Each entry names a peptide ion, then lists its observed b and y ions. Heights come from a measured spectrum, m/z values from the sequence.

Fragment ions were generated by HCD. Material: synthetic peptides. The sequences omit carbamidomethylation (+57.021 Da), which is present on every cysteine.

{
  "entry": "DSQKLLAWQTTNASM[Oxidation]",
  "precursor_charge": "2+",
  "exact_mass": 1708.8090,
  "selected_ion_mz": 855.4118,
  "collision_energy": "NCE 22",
  "MZ": [166.053, 253.085, 324.122, 438.165, 539.213, 572.304, 640.261, 685.388, 729.373, 754.382, 756.425, 768.319, 772.889, 942.504, 954.399, 1025.436, 1070.563, 1386.701, 1457.738],
  "relInt": [64, 80, 24, 28, 28, 23, 55, 96, 27, 13, 100, 62, 27, 81, 56, 38, 31, 14, 21],
  "annotation": ["y1", "y2", "y3", "y4", "y5", "b5", "y6", "b6", "b13^2", "y13^2", "b7", "y7", "b14^2", "b8", "y8", "y9", "b9", "b12", "b13"]
}

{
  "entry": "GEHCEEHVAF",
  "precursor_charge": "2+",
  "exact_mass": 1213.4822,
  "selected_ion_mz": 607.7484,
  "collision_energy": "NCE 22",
  "MZ": [166.086, 237.123, 324.130, 336.192, 440.156, 473.251, 489.690, 514.716, 525.209, 602.293, 613.203, 731.336, 742.246, 879.305, 891.367, 978.373, 1049.411],
  "relInt": [5, 8, 5, 3, 34, 2, 73, 24, 100, 2, 2, 1, 4, 14, 6, 7, 2],
  "annotation": ["y1", "y2", "b3", "y3", "b7^2", "y4", "b8^2", "y8^2", "b9^2", "y5", "b5", "y6", "b6", "b7", "y7", "b8", "b9"]
}

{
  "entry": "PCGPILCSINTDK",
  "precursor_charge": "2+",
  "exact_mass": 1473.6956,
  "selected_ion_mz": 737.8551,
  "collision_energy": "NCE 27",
  "MZ": [147.113, 258.091, 262.140, 315.112, 363.187, 412.165, 477.230, 525.249, 580.803, 590.314, 609.313, 638.333, 677.346, 689.329, 798.364, 837.377, 885.396, 950.461, 998.480, 1063.545, 1112.523, 1160.598, 1213.570, 1217.620, 1328.597, 1377.650],
  "relInt": [9, 65, 8, 29, 9, 1, 17, 18, 13, 4, 8, 20, 18, 30, 8, 46, 4, 42, 7, 7, 5, 33, 3, 100, 8, 20],
  "annotation": ["y1", "b2", "y2", "b3", "y3", "b4", "y4", "b5", "y10^2", "y5", "y11^2", "b6", "y6", "y12^2", "b7", "y7", "b8", "y8", "b9", "y9", "b10", "y10", "b11", "y11", "b12", "y12"]
}

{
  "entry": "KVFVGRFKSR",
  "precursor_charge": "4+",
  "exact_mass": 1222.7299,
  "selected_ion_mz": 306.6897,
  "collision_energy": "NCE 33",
  "MZ": [175.119, 262.151, 375.239, 375.722, 390.246, 425.256, 498.791, 537.314],
  "relInt": [93, 30, 7, 100, 12, 93, 48, 34],
  "annotation": ["y1", "y2", "b3", "y6^2", "y3", "y7^2", "y8^2", "y4"]
}

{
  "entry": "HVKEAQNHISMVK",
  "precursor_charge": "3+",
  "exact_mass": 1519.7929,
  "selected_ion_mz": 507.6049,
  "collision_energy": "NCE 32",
  "MZ": [147.113, 237.135, 246.181, 357.702, 464.254, 472.738, 514.271, 529.281, 572.797, 577.338, 638.317, 642.840, 687.851, 692.374, 693.368, 714.397, 807.411, 828.440, 1027.535, 1156.578],
  "relInt": [100, 82, 21, 10, 32, 52, 8, 30, 56, 36, 55, 83, 25, 21, 8, 11, 7, 7, 11, 10],
  "annotation": ["y1", "b2", "y2", "y6^2", "y4", "b8^2", "y9^2", "b9^2", "b10^2", "y5", "b11^2", "y11^2", "b12^2", "y12^2", "b6", "y6", "b7", "y7", "y9", "y10"]
}

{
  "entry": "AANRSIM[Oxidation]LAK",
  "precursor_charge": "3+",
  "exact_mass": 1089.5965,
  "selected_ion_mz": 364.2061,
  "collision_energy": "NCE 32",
  "MZ": [143.081, 147.113, 218.150, 331.234, 413.226, 417.747, 474.768, 500.258, 510.287, 591.353, 613.342, 678.385, 760.377, 873.461],
  "relInt": [39, 100, 72, 19, 9, 5, 28, 14, 31, 3, 11, 3, 5, 9],
  "annotation": ["b2", "y1", "y2", "y3", "b4", "y7^2", "y8^2", "b5", "y9^2", "y5", "b6", "y6", "b7", "b8"]
}

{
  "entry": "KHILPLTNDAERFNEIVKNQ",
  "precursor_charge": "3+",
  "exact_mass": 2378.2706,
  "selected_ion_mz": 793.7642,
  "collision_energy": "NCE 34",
  "MZ": [147.076, 195.111, 261.119, 266.161, 379.245, 389.214, 488.283, 492.329, 889.963, 944.482, 946.505, 996.039, 1001.024],
  "relInt": [100, 9, 91, 81, 93, 81, 22, 66, 21, 27, 18, 7, 10],
  "annotation": ["y1", "y3^2", "y2", "b2", "b3", "y3", "y4", "b4", "b15^2", "y16^2", "b16^2", "b17^2", "y17^2"]
}

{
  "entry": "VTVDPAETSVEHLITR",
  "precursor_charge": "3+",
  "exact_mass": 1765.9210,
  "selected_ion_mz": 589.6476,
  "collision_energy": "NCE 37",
  "MZ": [175.119, 201.123, 276.167, 389.251, 415.219, 502.335, 528.296, 592.817, 628.336, 639.394, 676.862, 734.376, 768.436, 867.505, 954.537, 1055.584, 1184.627, 1255.664, 1352.717],
  "relInt": [36, 72, 19, 33, 9, 31, 22, 19, 26, 75, 88, 9, 62, 41, 91, 100, 61, 39, 16],
  "annotation": ["y1", "b2", "y2", "y3", "b4", "y4", "y9^2", "y10^2", "y11^2", "y5", "y12^2", "y13^2", "y6", "y7", "y8", "y9", "y10", "y11", "y12"]
}

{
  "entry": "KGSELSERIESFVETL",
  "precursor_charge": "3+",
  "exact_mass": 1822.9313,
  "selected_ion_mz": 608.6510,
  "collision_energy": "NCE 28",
  "MZ": [132.102, 233.150, 362.192, 402.198, 461.261, 515.282, 565.296, 608.812, 682.346, 731.357, 731.880, 796.402, 846.926, 1129.585],
  "relInt": [22, 35, 2, 1, 1, 1, 7, 10, 33, 1, 54, 100, 35, 1],
  "annotation": ["y1", "y2", "y3", "b4", "y4", "b5", "b10^2", "b11^2", "b12^2", "b7", "b13^2", "b14^2", "b15^2", "b10"]
}

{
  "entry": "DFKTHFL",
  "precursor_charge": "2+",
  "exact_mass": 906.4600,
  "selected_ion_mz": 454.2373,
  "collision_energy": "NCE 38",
  "MZ": [132.102, 263.103, 279.170, 315.156, 323.190, 391.198, 396.724, 416.229, 492.245, 517.277, 629.304, 645.372],
  "relInt": [57, 22, 96, 9, 36, 16, 18, 100, 43, 71, 65, 96],
  "annotation": ["y1", "b2", "y2", "b5^2", "y5^2", "b3", "y6^2", "y3", "b4", "y4", "b5", "y5"]
}